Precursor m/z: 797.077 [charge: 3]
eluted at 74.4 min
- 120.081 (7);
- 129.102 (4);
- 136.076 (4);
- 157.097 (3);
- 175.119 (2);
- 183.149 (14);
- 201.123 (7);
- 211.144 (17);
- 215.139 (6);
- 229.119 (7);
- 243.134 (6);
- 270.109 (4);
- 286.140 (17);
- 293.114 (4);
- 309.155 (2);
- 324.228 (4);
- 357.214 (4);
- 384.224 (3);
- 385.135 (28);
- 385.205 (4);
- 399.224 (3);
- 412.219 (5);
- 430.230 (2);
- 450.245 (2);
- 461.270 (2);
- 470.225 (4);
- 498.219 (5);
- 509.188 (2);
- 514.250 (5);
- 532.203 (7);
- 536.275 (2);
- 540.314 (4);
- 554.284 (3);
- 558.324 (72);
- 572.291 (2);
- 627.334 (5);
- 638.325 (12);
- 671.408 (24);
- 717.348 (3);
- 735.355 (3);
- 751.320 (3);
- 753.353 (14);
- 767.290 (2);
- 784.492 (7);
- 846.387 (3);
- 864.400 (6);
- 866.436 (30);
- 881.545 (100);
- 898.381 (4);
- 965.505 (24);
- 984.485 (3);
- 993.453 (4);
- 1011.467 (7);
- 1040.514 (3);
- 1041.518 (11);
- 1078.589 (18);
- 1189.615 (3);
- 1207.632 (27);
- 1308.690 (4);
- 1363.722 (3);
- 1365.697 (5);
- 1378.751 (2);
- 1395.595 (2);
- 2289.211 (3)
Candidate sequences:
1. ELLSEYEFPGDDIPIIPGSGLK (secure)
Modifications: none | Formula: C110H169N23O36 | Theoretical neutral mass: 2388.2101 Da | Explained intensity: 60% | Order not fixed by the main ion series: E1-L2, L3-E5, P9-D12, G18-K22
Ion assignments:
- 120.081 (7) = imm F;
- 129.102 (4) = y1-H2O;
- 136.076 (4) = imm Y;
- 157.097 (3) = ?;
- 175.119 (2) = ?;
- 183.149 (14) = int. IP-CO;
- 201.123 (7) = int. LS;
- 211.144 (17) = int. IP;
- 215.139 (6) = a2;
- 229.119 (7) = ?;
- 243.134 (6) = b2;
- 270.109 (4) = int. PGD;
- 286.140 (17) = ?;
- 293.114 (4) = int. EY;
- 309.155 (2) = ?;
- 324.228 (4) = int. IPI;
- 357.214 (4) = ?;
- 384.224 (3) = ?;
- 385.135 (28) = int. PGDD;
- 385.205 (4) = ?;
- 399.224 (3) = ?;
- 412.219 (5) = int. PGSGL;
- 430.230 (2) = ?;
- 450.245 (2) = ?;
- 461.270 (2) = y5;
- 470.225 (4) = ?;
- 498.219 (5) = int. PGDDI;
- 509.188 (2) = int. SEYE;
- 514.250 (5) = ?;
- 532.203 (7) = ?;
- 536.275 (2) = ?;
- 540.314 (4) = y6-H2O;
- 554.284 (3) = b5-H2O;
- 558.324 (72) = y6;
- 572.291 (2) = b5;
- 627.334 (5) = ?;
- 638.325 (12) = ?;
- 671.408 (24) = y7;
- 717.348 (3) = b6-H2O;
- 735.355 (3) = b6;
- 751.320 (3) = ?;
- 753.353 (14) = ?;
- 767.290 (2) = ?;
- 784.492 (7) = y8;
- 846.387 (3) = b7-H2O;
- 864.400 (6) = b7;
- 866.436 (30) = ?;
- 881.545 (100) = y9;
- 898.381 (4) = ?;
- 965.505 (24) = ?;
- 984.485 (3) = ?;
- 993.453 (4) = b8-H2O;
- 1011.467 (7) = b8;
- 1040.514 (3) = ?;
- 1041.518 (11) = ?;
- 1078.589 (18) = ?;
- 1189.615 (3) = ?;
- 1207.632 (27) = ?;
- 1308.690 (4) = ?;
- 1363.722 (3) = ?;
- 1365.697 (5) = ?;
- 1378.751 (2) = y14;
- 1395.595 (2) = b12;
- 2289.211 (3) = ?
Another precursor seems to contribute: DLGVELVIDSTGAFR/2 at m/z 796.42, with y1 at 175.119; b2 at 229.119; b3 at 286.140; b4 at 385.205; y4 at 450.245; b5 at 514.250; b6 at 627.334; y6 at 638.325; y7 at 753.353; y8 at 866.436; y9 at 965.505; y10 at 1078.589; y11 at 1207.632; y13 at 1363.722

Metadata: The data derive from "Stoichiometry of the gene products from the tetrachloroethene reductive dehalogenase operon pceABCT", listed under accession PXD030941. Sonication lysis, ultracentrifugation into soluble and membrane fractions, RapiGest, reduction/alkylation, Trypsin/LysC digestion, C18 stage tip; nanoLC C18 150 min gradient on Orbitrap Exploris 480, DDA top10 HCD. Protein digestion was performed with trypsin. Instrument: Orbitrap Exploris 480.